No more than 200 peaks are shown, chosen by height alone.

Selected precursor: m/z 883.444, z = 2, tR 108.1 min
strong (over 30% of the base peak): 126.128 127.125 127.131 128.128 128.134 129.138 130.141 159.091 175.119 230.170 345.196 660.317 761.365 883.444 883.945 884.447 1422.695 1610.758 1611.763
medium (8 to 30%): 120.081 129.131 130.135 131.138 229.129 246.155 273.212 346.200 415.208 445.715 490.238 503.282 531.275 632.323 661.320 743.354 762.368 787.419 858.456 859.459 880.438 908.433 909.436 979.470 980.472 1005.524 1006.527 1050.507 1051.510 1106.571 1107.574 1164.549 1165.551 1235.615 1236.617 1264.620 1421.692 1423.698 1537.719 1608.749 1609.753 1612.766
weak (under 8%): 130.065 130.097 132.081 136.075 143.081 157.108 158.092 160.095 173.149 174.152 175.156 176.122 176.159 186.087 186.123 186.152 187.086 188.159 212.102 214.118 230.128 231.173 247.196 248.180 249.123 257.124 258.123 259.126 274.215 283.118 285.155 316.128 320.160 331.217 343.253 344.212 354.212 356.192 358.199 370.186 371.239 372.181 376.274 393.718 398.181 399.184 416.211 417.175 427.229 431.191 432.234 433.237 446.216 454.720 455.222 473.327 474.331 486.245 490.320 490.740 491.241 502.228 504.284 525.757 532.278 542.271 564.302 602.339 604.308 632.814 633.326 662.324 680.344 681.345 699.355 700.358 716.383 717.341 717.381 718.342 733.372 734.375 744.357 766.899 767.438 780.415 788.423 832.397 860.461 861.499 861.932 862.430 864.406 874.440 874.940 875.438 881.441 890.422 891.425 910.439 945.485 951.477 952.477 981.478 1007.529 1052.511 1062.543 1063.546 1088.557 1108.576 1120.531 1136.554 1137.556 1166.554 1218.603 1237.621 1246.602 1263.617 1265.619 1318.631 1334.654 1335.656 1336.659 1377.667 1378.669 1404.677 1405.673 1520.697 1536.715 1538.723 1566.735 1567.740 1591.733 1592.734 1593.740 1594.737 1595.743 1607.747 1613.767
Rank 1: (+229.16)-DWETFAANVAWAR (confident, 99%)
Elemental formula: C79[13C]4H117N20[15N]O22; Monoisotopic mass: 1764.8787 Da; Matched intensity: 79%; Bonds covered: 12 of 12; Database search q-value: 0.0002; Protein: Larval serum protein 1 beta chain (Lsp1beta, P11996); Neutral mass: 1764.873 Da; Order not shown by the fragments: none
Identified fragments:
precursor++ 13C: 883.945
b1: 345.196
tag reporter: 128.134
tag reporter: 127.131
whole tag: 230.170
precursor++ 13C2: 884.447
tag reporter: 128.128
precursor++: 883.444
y1: 175.119
tag reporter: 127.125
y12 13C: 1422.695
tag reporter: 129.138
b3: 660.317
imm(W): 159.091
tag reporter: 126.128
tag reporter: 130.141
b4: 761.365
y12: 1421.692
tag reporter: 129.131
b6: 979.470
b8: 1164.549
tag reporter: 130.135
y10 13C: 1107.574
b5: 908.433
y10: 1106.571
tag reporter: 131.138
b8 13C: 1165.551
b7: 1050.507
b7 13C: 1051.510
b6 13C: 980.472
a2: 503.282
b5 13C: 909.436
b2: 531.275
y11 13C: 1236.617
y9: 1005.524
b3 13C: 661.320
y8: 858.456
y12 13C2: 1423.698
a3: 632.323
y11: 1235.615
b4 13C: 762.368
y9 13C: 1006.527
y3-NH3: 415.208
b4-H2O: 743.354
b1 13C: 346.200
imm(F): 120.081
y7: 787.419
y8 13C: 859.459
y2-NH3: 229.129
a5: 880.438
b9 13C: 1264.620
y2: 246.155
y1-NH3: 158.092
ANV internal: 285.155
y3: 432.234
y6: 716.383
b10 13C: 1335.656
AW internal: 258.123
b5-H2O: 890.422
b10: 1334.654
b9: 1263.617
y5: 602.339
y7 13C: 788.423
y10 13C2: 1108.576
y6-NH3: 699.355
b2 13C: 532.278
AANV internal: 356.192
y11 13C2: 1237.621
b4-H2O 13C: 744.357
b8 13C2: 1166.554
AAN internal: 257.124
a3 13C: 633.326
a5 13C: 881.441
a4: 733.372
imm(W) 13C: 160.095
whole tag 13C: 231.173
AW-CO internal: 230.128
b5-H2O 13C: 891.425
b6 13C2: 981.478
AN internal: 186.087
y3-NH3 13C: 416.211
b7 13C2: 1052.511
NV internal: 214.118
a8: 1136.554
precursor-H2O++: 874.440
a2 13C: 504.284
a4 13C: 734.375
y6 13C: 717.381
NV-CO internal: 186.123
b5 13C2: 910.439
y1 13C: 176.122
y4-NH3: 486.245
WE internal: 316.128
y3 13C: 433.237
y6-NH3 13C: 700.358
a6: 951.477
y9 13C2: 1007.529
TF internal: 249.123
a6 13C: 952.477
y1-H2O: 157.108
y12-NH3: 1404.677
WET internal: 417.175
y8 13C2: 860.461
b3 13C2: 662.324
TFA internal: 320.160
b10 13C2: 1336.659
a8 13C: 1137.556
AA internal: 143.081
b9 13C2: 1265.619
y12-NH3 13C: 1405.673
AW internal 13C: 259.126
y10-H2O: 1088.557

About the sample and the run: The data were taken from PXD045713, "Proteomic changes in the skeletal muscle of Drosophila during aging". Material from Drosophila melanogaster was analysed. Conditions of this sample: run type: fraction series; strain: w1118; material: thorax (skeletal muscle), male; mixed conditions: age 1 week and 8 weeks; fraction: 2. The peptides result from digestion with trypsin. Instrument = Orbitrap Fusion; fragmentation = HCD.